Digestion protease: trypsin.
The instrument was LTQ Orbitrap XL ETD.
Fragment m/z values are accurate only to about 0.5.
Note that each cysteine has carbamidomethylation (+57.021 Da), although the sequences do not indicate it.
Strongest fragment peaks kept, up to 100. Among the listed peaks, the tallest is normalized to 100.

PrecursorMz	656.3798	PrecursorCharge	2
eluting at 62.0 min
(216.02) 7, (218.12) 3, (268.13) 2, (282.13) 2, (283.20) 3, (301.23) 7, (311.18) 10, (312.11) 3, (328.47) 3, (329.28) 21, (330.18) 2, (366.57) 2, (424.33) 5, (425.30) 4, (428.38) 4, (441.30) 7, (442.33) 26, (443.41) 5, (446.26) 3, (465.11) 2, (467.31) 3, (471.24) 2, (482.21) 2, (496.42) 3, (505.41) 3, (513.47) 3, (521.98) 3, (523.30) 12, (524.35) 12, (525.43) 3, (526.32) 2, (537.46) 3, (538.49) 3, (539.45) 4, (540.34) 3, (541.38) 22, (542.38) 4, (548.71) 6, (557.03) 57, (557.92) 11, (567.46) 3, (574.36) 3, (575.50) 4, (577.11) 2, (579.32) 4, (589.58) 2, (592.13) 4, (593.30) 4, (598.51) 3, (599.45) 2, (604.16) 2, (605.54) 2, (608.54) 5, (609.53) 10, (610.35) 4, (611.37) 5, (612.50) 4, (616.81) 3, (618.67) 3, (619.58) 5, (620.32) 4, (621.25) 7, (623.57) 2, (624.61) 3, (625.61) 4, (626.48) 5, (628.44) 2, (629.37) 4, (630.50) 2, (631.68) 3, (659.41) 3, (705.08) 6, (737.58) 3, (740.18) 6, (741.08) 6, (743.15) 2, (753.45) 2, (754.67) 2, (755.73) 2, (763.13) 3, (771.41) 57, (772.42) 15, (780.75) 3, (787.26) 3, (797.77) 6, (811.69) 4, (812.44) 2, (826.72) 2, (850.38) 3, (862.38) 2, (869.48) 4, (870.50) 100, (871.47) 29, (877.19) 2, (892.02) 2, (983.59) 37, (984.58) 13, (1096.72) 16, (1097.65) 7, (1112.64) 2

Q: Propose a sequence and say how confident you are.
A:
  NTLIVLPDLDAK | 95%

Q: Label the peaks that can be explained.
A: 870.50 y8, 771.41 y7, 983.59 y9, 871.47 y8 iso1, 442.33 b4, 541.38 b5, 329.28 b3, 1096.72 y10, 772.42 y7 iso1, 984.58 y9 iso1, 524.35 b5-17, 523.30 b5-18, 311.18 b3-18, 301.23 a3, 1097.65 y10 iso1, 424.33 b4-18, 443.41 b4 iso1, 542.38 b5 iso1, 525.43 b5-17 iso1, 446.26 y4, 218.12 y2, 753.45 y7-18

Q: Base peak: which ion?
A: The ion y8 gives the peak at m/z 870.50; it corresponds to the last 8 residues (VLPDLDAK), charge 1+.

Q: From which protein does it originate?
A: Mitochondrial structure specific endonuclease I (SSE-1) (TCDM_04236, V5BLX0), residues 126 to 137.

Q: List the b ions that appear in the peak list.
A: b3, b4 and b5.

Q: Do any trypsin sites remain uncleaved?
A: No missed sites.